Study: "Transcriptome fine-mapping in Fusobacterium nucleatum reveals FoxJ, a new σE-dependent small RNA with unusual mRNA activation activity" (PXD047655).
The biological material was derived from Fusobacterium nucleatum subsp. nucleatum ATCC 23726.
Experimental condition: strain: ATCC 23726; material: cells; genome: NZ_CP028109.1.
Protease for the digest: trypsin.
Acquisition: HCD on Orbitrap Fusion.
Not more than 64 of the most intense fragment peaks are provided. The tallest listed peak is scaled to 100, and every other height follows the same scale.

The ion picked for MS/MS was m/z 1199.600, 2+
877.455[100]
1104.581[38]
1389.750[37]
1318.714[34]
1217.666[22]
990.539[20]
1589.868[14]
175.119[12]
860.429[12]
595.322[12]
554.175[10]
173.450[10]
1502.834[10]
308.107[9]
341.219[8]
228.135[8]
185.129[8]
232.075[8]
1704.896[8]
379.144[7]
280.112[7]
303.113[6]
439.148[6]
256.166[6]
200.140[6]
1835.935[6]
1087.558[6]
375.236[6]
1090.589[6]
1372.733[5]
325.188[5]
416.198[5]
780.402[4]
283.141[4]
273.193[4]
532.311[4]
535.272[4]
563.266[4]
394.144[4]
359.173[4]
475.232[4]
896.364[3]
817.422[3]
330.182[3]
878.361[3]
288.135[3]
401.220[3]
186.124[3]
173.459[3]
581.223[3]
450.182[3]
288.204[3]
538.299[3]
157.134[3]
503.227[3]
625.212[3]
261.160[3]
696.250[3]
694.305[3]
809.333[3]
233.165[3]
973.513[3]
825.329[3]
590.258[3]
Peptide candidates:
1. LAAC(cam)FMDSLATLNLPGQGYSIR (prob. 0.99)
PTMs: carbamidomethylation on C4
Elemental formula: C105H168N28O32S2
Backbone bonds with an ion: 19 of 21
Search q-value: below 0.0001
Order not shown by the fragments: L1-A2, G16-Q17
Ions assigned:
* 877.46 = y8
* 1104.58 = y10
* 1389.75 = y13
* 1318.71 = y12
* 1217.67 = y11
* 990.54 = y9
* 1589.87 = y15
* 175.12 = y1
* 860.43 = y8-NH3
* 595.32 = y5
* 554.18 = int. C(cam)FMD
* 1502.83 = y14
* 308.11 = int. C(cam)F
* 341.22 = int. LNL
* 228.14 = int. LN
* 185.13 = b2
* 232.08 = int. AC(cam)
* 1704.90 = y16
* 379.14 = int. AC(cam)F
* 280.11 = int. C(cam)F-CO
* 303.11 = int. AAC(cam)
* 439.15 = int. C(cam)FM
* 256.17 = b3
* 200.14 = int. LN-CO
* 1835.94 = y17
* 1087.56 = y10-NH3
* 375.24 = y3
* 1372.73 = y13-NH3
* 325.19 = int. NLP
* 416.20 = b4
* 780.40 = y7
* 283.14 = int. PGQ
* 535.27 = a5
* 563.27 = b5
* 394.14 = int. FMD
* 896.36 = b8
* 878.36 = b8-H2O
* 450.18 = int. AAC(cam)F
* 288.20 = y2
* 538.30 = y4
* 157.13 = a2
* 503.23 = int. PGQGY
* 694.31 = b6
* 809.33 = b7
* 973.51 = y9-NH3
* 590.26 = int. PGQGYS